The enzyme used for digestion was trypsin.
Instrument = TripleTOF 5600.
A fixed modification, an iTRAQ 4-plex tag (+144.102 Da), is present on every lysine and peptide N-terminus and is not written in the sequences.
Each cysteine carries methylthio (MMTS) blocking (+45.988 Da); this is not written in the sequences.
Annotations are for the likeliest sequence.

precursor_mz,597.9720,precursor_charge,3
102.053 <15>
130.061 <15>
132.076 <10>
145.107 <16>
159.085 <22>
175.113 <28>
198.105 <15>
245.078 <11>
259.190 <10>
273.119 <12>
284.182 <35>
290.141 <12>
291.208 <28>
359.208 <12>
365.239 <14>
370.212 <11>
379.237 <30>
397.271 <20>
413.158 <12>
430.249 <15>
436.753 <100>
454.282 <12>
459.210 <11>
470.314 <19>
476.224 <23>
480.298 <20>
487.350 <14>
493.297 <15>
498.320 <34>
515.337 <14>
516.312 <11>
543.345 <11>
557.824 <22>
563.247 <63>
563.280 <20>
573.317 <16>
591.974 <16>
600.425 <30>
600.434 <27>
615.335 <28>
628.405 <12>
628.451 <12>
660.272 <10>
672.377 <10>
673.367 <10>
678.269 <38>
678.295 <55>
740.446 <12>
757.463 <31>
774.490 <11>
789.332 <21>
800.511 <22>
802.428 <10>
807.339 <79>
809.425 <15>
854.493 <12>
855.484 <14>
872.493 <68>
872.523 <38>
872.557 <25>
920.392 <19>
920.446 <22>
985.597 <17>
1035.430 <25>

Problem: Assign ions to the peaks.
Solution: 290.141 (y2 +DR); 476.224 (y3 +W); 563.247 (y4 +S); 678.295 (y5 +D); 807.339 (y6 +E); 1035.430 (y8 +DL); 515.337 (b3 +RLT); 757.463 (b5 +LE); 379.237 (b5²⁺); 872.493 (b6 +D); 436.753 (b6²⁺); 985.597 (b7 +L); 493.297 (b7²⁺); 557.824 (b8²⁺ +E); 615.335 (b9²⁺ +D); 273.119 (y2-NH3); 660.272 (y5-H2O); 397.271 (b2-NH3); 498.320 (b3-NH3); 740.446 (b5-NH3); 854.493 (b6-H2O); 855.484 (b6-NH3); 487.350 (a3); 591.974 (prec-H2O³⁺); 245.078 (int ED); 459.210 (int TLED)

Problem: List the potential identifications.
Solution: RLTLEDLEDSWDR (99%)

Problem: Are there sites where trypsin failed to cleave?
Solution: The missed-cleavage count is 1, with no cut after R1.